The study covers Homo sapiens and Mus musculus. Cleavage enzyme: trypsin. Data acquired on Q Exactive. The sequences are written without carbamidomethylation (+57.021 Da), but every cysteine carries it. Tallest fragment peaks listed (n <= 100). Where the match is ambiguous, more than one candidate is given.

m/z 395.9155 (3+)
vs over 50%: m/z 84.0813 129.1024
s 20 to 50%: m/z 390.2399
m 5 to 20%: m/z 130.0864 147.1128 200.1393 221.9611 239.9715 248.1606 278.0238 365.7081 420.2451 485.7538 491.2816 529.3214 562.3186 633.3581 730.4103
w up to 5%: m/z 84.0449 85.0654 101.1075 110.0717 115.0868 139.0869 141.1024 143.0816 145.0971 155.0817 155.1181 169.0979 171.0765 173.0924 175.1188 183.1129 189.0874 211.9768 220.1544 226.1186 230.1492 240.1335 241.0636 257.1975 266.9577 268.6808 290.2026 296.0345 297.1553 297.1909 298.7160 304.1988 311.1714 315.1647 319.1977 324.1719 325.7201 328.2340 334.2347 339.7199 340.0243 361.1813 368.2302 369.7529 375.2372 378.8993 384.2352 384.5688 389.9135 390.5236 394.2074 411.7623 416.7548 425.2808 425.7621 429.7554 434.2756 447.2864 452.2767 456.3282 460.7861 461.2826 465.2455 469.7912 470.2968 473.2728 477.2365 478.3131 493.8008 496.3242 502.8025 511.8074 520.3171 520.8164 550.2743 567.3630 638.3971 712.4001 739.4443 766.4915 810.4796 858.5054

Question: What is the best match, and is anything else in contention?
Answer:
#1 KAKAPGLSSKAK (firm)

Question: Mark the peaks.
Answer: 147.1128 -> y1, 858.5054 -> y9, 429.7554 -> y9++, 493.8008 -> y10++, 529.3214 -> y11++, 200.1393 -> b2, 328.2340 -> b3, 496.3242 -> b5, 129.1024 -> y1-H2O, 130.0864 -> y1-NH3, 183.1129 -> b2-NH3, 478.3131 -> b5-H2O, 368.2302 -> b8-H2O++, 511.8074 -> b11-NH3++, 101.1075 -> a1, 389.9135 -> p-H2O+++, 390.2399 -> p-NH3+++, 84.0813 -> immonium K-NH3